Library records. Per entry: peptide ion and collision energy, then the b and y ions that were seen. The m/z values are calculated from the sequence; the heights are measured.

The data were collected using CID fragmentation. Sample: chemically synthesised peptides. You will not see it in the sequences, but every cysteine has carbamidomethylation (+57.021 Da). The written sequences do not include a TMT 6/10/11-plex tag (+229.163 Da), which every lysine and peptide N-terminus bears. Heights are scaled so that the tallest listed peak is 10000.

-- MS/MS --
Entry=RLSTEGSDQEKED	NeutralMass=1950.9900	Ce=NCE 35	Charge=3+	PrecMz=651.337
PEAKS
193.639:100 b1^2+
293.697:100 b3^2+
344.221:300 b4^2+
386.271:100 b1
408.742:1300 b5^2+
437.253:400 b6^2+
439.227:200 y5^2+
480.769:700 b7^2+
496.740:200 y6^2+
499.355:400 b2
538.283:10000 b8^2+
540.256:600 y7^2+
568.767:700 y8^2+
586.387:1100 b3
602.312:1700 b9^2+
620.345:4099 y3
633.288:5498 y9^2+
666.833:1100 b10^2+
683.812:100 y10^2+
687.435:200 b4
727.328:200 y11^2+
749.388:900 y4
783.870:100 y12^2+
816.478:400 b5
845.462:500 b11^2+
873.499:300 b6
877.446:1899 y5
960.531:200 b7
992.473:200 y6
1075.558:400 b8
1136.527:800 y8

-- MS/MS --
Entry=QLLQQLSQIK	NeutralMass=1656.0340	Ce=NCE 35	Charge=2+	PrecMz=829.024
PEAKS
358.229:638 b1
376.276:1595 y1
471.313:851 b2
473.300:10000 y6^2+
489.360:425 y2
584.397:958 b3
617.418:213 y3
704.450:1064 y4
712.456:958 b4
817.534:638 y5
840.514:638 b5
945.593:638 y6
953.598:958 b6
1040.630:425 b7
1073.652:958 y7
1168.689:425 b8
1186.736:851 y8
1281.773:745 b9
1299.820:532 y9

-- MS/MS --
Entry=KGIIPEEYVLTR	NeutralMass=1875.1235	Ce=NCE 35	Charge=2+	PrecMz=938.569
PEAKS
389.251:476 y3
488.319:476 y4
548.860:714 b6^2+
587.428:4285 b1
613.381:3096 b7^2+
644.450:1428 b2
651.382:5239 y5
694.913:6191 b8^2+
744.447:6665 b9^2+
757.534:5239 b3
780.425:3809 y6
800.989:3809 b10^2+
851.513:2380 b11^2+
870.618:10000 b4
909.468:476 y7
1006.520:8809 y8
1096.713:3809 b6
1119.604:3096 y9
1225.756:4524 b7
1232.688:952 y10
1289.710:8096 y11
1388.819:714 b8
1487.887:1190 b9
1600.971:1428 b10
1702.019:2380 b11

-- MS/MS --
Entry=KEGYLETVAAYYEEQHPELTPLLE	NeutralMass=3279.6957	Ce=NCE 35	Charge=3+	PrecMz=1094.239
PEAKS
471.281:1801 y4
525.323:200 b5^2+
572.329:700 y5
587.428:200 b1
588.817:200 y10^2+
589.845:900 b6^2+
640.369:1200 b7^2+
653.338:200 y11^2+
689.903:2500 b8^2+
716.471:100 b2
717.859:100 y12^2+
725.421:3799 b9^2+
760.940:5298 b10^2+
799.391:200 y13^2+
842.472:3899 b11^2+
911.508:1200 y8
916.441:200 y15^2+
924.003:1700 b12^2+
936.555:500 b4
951.960:200 y16^2+
988.524:1500 b13^2+
1001.494:700 y17^2+
1048.567:1300 y9
1049.640:700 b5
1052.018:200 y18^2+
1053.046:2600 b14^2+
1117.075:2300 b15^2+
1176.626:300 y10
1178.682:200 b6
1185.604:5098 b16^2+
1234.131:100 b17^2+
1279.730:100 b7
1298.652:1000 b18^2+
1305.668:700 y11
1347.645:200 y23^2+
1355.194:6001 b19^2+
1378.798:300 b8
1405.718:10000 b20^2+
1434.711:1000 y12
1449.835:400 b9
1510.786:2000 b22^2+
1520.872:300 b10
1567.328:400 b23^2+
1597.774:700 y13
1683.936:200 b11
1760.838:500 y14
1831.875:300 y15
1902.912:200 y16

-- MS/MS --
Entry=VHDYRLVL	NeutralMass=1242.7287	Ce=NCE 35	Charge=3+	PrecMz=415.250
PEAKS
132.102:600 y1
231.170:200 y2
233.652:2900 b2^2+
291.166:2800 b3^2+
329.239:3000 b1
344.254:200 y3
389.727:200 y6^2+
450.748:800 b5^2+
458.256:200 y7^2+
466.298:1000 b2
500.355:700 y4
507.290:1801 b6^2+
556.824:10000 b7^2+
581.324:1700 b3
663.419:1600 y5
778.446:2100 y6

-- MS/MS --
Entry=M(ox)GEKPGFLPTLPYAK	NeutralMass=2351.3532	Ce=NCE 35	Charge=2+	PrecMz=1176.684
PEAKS
376.276:1100 y1
377.206:500 b1
447.313:1300 y2
563.270:800 b3
610.376:100 y3
667.881:200 b8^2+
668.397:700 y10^2+
707.429:10000 y4
766.931:500 b10^2+
820.513:1000 y5
823.473:800 b11^2+
895.553:1300 y12^2+
920.528:2900 b4
921.561:3201 y6
989.050:2700 b14^2+
1017.580:300 b5
1018.613:8501 y7
1074.602:600 b6
1131.698:1700 y8
1221.670:600 b7
1278.766:200 y9
1334.754:3101 b8
1335.787:5601 y10
1431.807:100 b9
1432.840:4399 y11
1532.855:400 b10
1645.939:2200 b11
1742.992:100 b12
1790.098:400 y12
1906.055:100 b13
1976.162:300 y14
1977.092:600 b14

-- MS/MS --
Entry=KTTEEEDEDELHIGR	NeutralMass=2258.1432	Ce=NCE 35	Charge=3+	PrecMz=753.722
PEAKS
232.140:303 y2
294.218:303 b1^2+
345.224:1515 y3
395.265:606 b3^2+
459.787:3333 b4^2+
482.283:1818 y4
524.308:3030 b5^2+
587.428:606 b1
588.829:2122 b6^2+
595.367:3030 y5
606.778:303 y10^2+
646.343:7271 b7^2+
671.299:909 y11^2+
688.476:303 b2
710.864:3030 b8^2+
724.410:5757 y6
768.378:10000 b9^2+
786.345:303 y13^2+
832.899:6362 b10^2+
839.437:1515 y7
889.441:4243 b11^2+
918.566:303 b4
957.970:606 b12^2+
968.480:3030 y8
1014.512:1212 b13^2+
1043.023:606 b14^2+
1083.506:1212 y9
1212.549:909 y10
1341.592:909 y11

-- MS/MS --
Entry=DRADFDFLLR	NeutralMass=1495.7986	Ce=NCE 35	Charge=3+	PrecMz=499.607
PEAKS
175.119:500 y1
286.671:200 b3^2+
288.203:300 y2
344.185:10000 b4^2+
401.287:500 y3
417.719:300 b5^2+
475.232:5601 b6^2+
548.355:4700 y4
576.812:400 y9^2+
605.309:4299 b8^2+
661.851:1300 b9^2+
663.382:900 y5
810.451:2800 y6
1096.526:100 b7
1209.610:200 b8

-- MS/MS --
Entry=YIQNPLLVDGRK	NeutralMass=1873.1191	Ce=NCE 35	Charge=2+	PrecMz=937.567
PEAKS
376.276:3225 y1
393.234:2258 b1
506.318:1290 b2
563.861:323 y8^2+
589.398:9355 y3
620.882:1936 y9^2+
634.376:1613 b3
684.912:645 y10^2+
704.425:1613 y4
748.419:5161 b4
749.933:1613 b11^2+
803.494:2903 y5
916.578:645 y6
958.556:1936 b6
1029.662:645 y7
1071.640:1290 b7
1126.715:3547 y8
1170.708:1613 b8
1240.757:1613 y9
1285.735:10000 b9
1368.816:1936 y10
1481.900:1613 y11
1498.858:1613 b11

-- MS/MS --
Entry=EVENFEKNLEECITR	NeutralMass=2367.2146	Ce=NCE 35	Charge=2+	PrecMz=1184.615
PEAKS
359.213:1100 b1
458.281:1700 b2
549.281:3999 y4
587.324:2700 b3
667.871:100 b7^2+
678.324:4800 y5
696.379:1600 y9^2+
701.367:2400 b4
724.893:600 b8^2+
760.901:300 y10^2+
781.435:900 b9^2+
807.367:2100 y6
834.435:1700 y11^2+
845.956:1600 b10^2+
848.435:2000 b5
891.456:6602 y12^2+
910.478:2800 b11^2+
920.451:1899 y7
955.978:1500 y13^2+
977.478:6201 b6
990.493:2700 b12^2+
1005.512:10000 y14^2+
1034.494:3301 y8
1047.035:2100 b13^2+
1097.559:3999 b14^2+
1334.736:2300 b7
1391.751:7300 y9
1448.779:2200 b8
1520.794:2400 y10
1561.863:2100 b9
1667.862:2100 y11
1690.905:4900 b10
1781.905:2700 y12
1819.948:3701 b11
1910.948:1300 y13
1979.979:200 b12